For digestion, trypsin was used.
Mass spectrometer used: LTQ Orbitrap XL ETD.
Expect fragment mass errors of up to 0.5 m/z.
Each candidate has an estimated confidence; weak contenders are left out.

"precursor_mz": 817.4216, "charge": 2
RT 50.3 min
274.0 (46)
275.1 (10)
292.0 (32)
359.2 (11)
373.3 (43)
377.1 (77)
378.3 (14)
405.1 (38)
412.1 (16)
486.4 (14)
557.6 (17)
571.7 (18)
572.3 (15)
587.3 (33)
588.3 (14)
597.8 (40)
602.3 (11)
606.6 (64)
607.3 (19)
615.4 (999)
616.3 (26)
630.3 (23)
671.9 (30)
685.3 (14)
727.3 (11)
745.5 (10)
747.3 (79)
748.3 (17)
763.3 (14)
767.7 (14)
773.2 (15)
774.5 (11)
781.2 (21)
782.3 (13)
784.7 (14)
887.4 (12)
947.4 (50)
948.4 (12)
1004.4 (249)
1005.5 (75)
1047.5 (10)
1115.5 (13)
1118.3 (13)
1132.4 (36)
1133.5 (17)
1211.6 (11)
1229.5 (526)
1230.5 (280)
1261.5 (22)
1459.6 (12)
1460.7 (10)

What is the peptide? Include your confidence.
FSGLPQGEAC[+57.0215]TIVVR [confident]

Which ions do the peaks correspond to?
373.3: y3
587.3: y5
747.3: y6
947.4: y8
1004.4: y9
1132.4: y10
1229.5: y11
615.4: y11++
671.9: y12++
292.0: b3
405.1: b4
630.3: b6
1261.5: b12
377.1: a4
588.3: y5 M+1
748.3: y6 M+1
948.4: y8 M+1
1005.5: y9 M+1
1133.5: y10 M+1
1230.5: y11 M+1

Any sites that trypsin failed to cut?
None were missed.

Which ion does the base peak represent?
Peak at m/z 615.4, assigned y11++: the last 11 residues (PQGEACTIVVR), charge 2+.

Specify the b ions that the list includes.
b3, b4, b6 and b12.

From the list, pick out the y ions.
y3, y5, y6, y8, y9, y10, y11 and y12.